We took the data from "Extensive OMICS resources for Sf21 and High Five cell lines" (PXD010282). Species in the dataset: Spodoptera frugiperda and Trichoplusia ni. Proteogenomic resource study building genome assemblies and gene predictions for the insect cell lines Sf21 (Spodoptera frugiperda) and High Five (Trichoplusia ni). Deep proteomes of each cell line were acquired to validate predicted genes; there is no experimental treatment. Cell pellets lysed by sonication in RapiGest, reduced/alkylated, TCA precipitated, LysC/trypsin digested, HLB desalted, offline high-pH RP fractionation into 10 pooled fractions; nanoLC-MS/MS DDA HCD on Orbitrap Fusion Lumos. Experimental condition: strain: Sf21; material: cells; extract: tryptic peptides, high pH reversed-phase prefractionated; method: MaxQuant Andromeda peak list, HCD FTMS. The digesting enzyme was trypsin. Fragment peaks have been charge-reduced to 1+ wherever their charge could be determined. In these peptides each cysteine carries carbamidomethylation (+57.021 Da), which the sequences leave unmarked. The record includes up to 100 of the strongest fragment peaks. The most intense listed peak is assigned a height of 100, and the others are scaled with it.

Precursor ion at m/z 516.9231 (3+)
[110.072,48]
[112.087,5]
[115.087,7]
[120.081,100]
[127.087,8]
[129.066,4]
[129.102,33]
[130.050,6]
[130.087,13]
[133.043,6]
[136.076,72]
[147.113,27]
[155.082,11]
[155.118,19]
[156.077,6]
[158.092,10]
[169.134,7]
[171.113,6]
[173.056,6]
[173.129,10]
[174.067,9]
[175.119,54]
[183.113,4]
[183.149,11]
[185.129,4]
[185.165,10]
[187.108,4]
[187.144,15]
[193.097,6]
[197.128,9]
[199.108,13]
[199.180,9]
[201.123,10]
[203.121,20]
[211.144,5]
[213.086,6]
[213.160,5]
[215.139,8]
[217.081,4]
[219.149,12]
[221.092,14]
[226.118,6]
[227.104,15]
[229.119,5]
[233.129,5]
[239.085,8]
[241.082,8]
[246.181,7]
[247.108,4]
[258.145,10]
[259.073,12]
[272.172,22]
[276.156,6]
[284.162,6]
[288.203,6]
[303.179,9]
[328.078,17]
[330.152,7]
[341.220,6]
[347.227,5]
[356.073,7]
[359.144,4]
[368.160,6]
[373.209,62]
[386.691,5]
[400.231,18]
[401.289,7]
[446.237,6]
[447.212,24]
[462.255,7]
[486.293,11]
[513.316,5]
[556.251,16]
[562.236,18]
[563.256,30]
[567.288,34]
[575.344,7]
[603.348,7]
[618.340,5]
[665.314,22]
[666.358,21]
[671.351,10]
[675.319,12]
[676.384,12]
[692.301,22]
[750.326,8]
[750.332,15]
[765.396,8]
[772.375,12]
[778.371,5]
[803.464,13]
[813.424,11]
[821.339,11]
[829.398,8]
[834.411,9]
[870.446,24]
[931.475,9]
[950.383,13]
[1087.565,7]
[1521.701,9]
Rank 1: SRFGDEEEIIPEK
Certainty: high
Molecular formula: C67H105N17O25 | Monoisotopic mass: 1547.7468 Da | Protein match: Splicing factor 45 (LOC118279090, A0A9R0ERX5) | Position in protein: 135-147 | Protein's organism: Spodoptera frugiperda
Ions assigned: 112.087 (Imm-R-NH3) | 120.081 (Imm-F) | 129.102 (y1-H2O) | 130.087 (y1-NH3) | 147.113 (y1) | 187.108 (y3(2+)) | 258.145 (y2-H2O) | 276.156 (y2) | 373.209 (y3) | 486.293 (y4) | 563.256 (b5) | 692.301 (b6) | 821.339 (b7) | 950.383 (b8)